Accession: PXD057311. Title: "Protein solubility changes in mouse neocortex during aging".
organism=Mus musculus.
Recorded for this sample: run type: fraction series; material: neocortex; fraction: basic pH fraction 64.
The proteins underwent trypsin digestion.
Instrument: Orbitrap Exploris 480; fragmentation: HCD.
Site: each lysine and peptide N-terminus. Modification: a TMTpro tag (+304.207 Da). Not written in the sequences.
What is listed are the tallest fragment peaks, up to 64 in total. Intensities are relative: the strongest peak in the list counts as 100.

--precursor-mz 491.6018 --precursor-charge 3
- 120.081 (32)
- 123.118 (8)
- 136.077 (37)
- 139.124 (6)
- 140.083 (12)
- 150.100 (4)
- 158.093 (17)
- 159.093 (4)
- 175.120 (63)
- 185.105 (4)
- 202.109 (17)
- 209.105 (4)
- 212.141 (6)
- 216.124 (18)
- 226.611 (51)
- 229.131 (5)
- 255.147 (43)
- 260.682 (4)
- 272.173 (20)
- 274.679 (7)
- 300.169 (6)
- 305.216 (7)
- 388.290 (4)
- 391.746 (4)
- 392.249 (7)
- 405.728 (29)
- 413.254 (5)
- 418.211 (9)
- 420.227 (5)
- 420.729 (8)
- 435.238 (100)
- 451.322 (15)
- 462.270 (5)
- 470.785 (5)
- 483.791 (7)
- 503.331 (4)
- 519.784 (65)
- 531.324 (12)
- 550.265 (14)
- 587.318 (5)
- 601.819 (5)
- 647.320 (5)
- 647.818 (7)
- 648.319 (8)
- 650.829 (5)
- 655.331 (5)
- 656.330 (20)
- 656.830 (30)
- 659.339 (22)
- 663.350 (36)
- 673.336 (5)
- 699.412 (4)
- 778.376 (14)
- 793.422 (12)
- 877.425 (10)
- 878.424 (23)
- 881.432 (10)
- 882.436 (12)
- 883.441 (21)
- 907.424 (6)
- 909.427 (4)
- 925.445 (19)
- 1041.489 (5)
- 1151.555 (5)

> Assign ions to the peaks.
120.081 Imm-F, 136.077 Imm-Y, 158.093 y1-NH3, 175.120 y1, 255.147 y2-NH3, 272.173 y2, 274.679 b2(2+), 305.216 intact tag, 392.249 b1, 405.728 b4(2+), 418.211 y3-NH3, 435.238 y3, 462.270 b5(2+), 519.784 b6(2+), 531.324 b2-NH3, 550.265 y4, 663.350 y5, 778.376 y6, 793.422 b4-NH3, 925.445 y7

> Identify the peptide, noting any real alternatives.
  SRFDLDYPR, very high

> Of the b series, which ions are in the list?
b1, b2, b4, b5 and b6.

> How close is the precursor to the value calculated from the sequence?
From the calculated m/z, 491.5987, an error of +6.2 ppm follows.